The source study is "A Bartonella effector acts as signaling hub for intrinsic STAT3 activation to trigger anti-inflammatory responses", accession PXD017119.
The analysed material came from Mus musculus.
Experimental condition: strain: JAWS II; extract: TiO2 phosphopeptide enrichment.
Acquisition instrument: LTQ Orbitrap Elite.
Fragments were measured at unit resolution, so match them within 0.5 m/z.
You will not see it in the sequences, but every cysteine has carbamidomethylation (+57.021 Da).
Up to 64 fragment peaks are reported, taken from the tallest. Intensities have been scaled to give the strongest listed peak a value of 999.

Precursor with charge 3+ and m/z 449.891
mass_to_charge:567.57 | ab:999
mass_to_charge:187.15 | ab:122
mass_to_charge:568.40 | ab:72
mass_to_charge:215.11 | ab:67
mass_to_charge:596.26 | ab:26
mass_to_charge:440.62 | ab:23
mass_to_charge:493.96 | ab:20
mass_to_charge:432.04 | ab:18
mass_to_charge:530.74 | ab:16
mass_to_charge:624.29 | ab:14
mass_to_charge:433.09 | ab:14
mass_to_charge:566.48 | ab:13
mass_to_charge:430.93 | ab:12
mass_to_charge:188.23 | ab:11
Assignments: none made
Sequence: no confident match